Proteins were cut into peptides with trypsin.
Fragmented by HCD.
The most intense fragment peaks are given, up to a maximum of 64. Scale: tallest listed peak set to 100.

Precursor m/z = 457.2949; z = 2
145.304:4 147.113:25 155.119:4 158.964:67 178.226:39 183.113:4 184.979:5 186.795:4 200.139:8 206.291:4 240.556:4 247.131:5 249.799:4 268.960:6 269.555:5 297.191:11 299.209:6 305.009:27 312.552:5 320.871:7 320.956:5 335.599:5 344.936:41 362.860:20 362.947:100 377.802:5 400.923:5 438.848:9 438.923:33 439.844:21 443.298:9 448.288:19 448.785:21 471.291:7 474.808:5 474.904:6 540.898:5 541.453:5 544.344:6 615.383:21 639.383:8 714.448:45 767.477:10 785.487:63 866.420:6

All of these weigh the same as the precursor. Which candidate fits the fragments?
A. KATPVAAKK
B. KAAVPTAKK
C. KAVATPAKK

KAVATPAKK, labeled C. Per candidate, the matched b and y ions number 6 for A, 7 for B and 11 for C.

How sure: 0.99
Fragment ions: 147.11 [y1]; 443.30 [y4]; 544.34 [y5]; 615.38 [y6]; 714.45 [y7]; 785.49 [y8]; 200.14 [b2]; 299.21 [b3]; 471.29 [b5]; 639.38 [b7]; 767.48 [b8]; 183.11 [b2-NH3]; 448.29 [precursor-H2O++]; 448.79 [precursor-NH3++]; 297.19 [internal-PAK]